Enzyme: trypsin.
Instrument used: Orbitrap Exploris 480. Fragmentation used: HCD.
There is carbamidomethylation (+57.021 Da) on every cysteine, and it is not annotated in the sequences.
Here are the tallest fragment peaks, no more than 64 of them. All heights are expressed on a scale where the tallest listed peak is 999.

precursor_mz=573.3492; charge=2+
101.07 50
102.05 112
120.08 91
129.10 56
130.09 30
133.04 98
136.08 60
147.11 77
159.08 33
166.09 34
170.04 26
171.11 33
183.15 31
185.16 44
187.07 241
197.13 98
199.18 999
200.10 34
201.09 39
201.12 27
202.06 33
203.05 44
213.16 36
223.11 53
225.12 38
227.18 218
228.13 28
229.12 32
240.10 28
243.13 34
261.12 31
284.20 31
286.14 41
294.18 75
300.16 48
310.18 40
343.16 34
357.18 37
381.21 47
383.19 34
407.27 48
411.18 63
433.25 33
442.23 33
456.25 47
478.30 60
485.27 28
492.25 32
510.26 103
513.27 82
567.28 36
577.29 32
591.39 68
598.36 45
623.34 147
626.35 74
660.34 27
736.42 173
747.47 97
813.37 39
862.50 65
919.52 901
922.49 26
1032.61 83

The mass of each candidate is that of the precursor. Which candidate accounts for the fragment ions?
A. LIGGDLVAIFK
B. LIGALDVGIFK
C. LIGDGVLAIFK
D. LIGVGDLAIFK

The answer is C.

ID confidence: 0.99
Fragment ions:
147.11 → y1 +K
294.18 → y2 +F
407.27 → y3 +I
478.30 → y4 +A
591.39 → y5 +L
747.47 → y7 +GV
862.50 → y8 +D
919.52 → y9 +G
1032.61 → y10 +I
227.18 → b2 +LI
284.20 → b3 +G
456.25 → b5 +DG
129.10 → y1-H2O
130.09 → y1-NH3
381.21 → b4-H2O
199.18 → a2
171.11 → internal-IG
185.16 → internal-VL-CO
213.16 → internal-VL
286.14 → internal-IGD
343.16 → internal-IGDG
120.08 → imm(F)